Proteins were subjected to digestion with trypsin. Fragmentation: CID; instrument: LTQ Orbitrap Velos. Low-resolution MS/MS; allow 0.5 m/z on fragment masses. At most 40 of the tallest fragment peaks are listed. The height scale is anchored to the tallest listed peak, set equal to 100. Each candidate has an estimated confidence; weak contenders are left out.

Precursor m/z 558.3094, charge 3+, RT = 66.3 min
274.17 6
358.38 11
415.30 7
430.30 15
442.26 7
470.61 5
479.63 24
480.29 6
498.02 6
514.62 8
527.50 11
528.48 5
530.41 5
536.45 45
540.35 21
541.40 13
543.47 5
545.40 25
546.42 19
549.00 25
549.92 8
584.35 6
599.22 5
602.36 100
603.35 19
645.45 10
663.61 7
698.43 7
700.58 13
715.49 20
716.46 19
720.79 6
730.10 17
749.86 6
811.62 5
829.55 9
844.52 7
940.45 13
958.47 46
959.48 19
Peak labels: {"602.36": "y6", "958.47": "b9", "536.45": "b10(2+)", "545.40": "y5", "479.63": "y9(2+)", "715.49": "y7", "603.35": "y6 isotope", "959.48": "b9 isotope", "730.10": "y14(2+)", "430.30": "y4", "700.58": "b14(2+)", "358.38": "y7(2+)", "645.45": "b6", "829.55": "b8", "844.52": "y8", "415.30": "b8(2+)", "584.35": "y6-18", "274.17": "y2", "811.62": "b8-18"}
Best candidate: TLTTEVALELGDGVVR
P(correct): 99%
Formula: C72H125N19O26
Theoretical neutral mass: 1671.9043 Da
Cleavages seen: 9 of 15
Observed mass: 1671.906 Da